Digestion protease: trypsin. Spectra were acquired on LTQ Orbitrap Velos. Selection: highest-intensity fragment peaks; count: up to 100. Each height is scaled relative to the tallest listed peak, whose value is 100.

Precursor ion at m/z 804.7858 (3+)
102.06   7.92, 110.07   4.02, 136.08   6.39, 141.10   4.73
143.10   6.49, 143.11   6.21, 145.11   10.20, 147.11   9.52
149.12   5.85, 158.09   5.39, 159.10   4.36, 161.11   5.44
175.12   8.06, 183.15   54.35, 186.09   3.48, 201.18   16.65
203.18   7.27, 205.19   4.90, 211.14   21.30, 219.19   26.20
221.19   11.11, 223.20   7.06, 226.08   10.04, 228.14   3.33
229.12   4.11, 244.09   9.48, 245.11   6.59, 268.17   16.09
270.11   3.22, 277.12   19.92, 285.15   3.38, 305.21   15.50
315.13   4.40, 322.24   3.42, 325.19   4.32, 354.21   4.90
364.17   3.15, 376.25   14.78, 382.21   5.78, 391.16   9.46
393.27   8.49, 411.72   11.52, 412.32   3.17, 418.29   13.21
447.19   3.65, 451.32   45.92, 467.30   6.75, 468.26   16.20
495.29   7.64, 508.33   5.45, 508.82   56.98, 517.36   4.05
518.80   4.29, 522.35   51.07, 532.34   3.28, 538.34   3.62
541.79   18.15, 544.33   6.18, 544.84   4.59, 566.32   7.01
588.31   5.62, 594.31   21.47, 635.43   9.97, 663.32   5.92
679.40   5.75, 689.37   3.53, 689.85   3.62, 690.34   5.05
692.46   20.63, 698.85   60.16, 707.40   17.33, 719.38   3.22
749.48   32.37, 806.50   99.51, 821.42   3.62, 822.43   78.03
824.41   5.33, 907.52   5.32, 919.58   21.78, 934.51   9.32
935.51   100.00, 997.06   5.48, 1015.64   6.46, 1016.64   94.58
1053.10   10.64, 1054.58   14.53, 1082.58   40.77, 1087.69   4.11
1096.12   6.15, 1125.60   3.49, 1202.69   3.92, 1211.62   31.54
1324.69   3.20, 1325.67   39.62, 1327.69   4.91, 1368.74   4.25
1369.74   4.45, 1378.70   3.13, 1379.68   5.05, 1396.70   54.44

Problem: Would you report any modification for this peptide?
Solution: Yes, it carries an iTRAQ 8-plex tag on the N-terminus, dioxidation on W2 and an iTRAQ 8-plex tag on K17.

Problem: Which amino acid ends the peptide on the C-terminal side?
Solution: Lysine (K)

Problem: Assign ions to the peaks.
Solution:
| m/z | ion |
|---|---|
| 451.32 | y1 +K[iTRAQ8plex] |
| 522.35 | y2 +A |
| 635.43 | y3 +L |
| 692.46 | y4 +G |
| 749.48 | y5 +G |
| 806.50 | y6 +G |
| 919.58 | y7 +I |
| 1016.64 | y8 +P |
| 508.82 | y8(2+) |
| 376.25 | b1 +[iTRAQ8plex]-A |
| 594.31 | b2 +W[Dioxidation] |
| 707.40 | b3 +I |
| 822.43 | b4 +D |
| 935.51 | b5 +L |
| 1082.58 | b6 +F |
| 1211.62 | b7 +E |
| 1325.67 | b8 +N |
| 1396.70 | b9 +A |
| 1378.70 | b9-H2O |
| 1379.68 | b9-NH3 |
| 566.32 | a2 |
| 679.40 | a3 |
| 1054.58 | a6 |
| 158.09 | internal NA-CO |
| 183.15 | internal PI-CO |
| 186.09 | internal NA |
| 211.14 | internal PI |
| 226.08 | internal EN-H2O |
| 229.12 | internal ID |
| 244.09 | internal EN |
| 268.17 | internal PIG |
| 277.12 | internal FE |
| 285.15 | internal IGGG |
| 315.13 | internal ENA |
| 325.19 | internal PIGG |
| 382.21 | internal PIGGG |
| 391.16 | internal FEN |
| 447.19 | internal W[Dioxidation]ID |
| 495.29 | internal PIGGGL |
| 102.06 | imm E |
| 305.21 | intact tag |

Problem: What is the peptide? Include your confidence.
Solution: [iTRAQ8plex]-AW[Dioxidation]IDLFENAPIGGGLAK[iTRAQ8plex]
How sure: highly likely
Also possible: none

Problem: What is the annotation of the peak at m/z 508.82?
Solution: Peak at m/z 508.82, assigned y8(2+): the last 8 residues (PIGGGLAK), charge 2+.

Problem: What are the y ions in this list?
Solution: y1, y2, y3, y4, y5, y6, y7 and y8.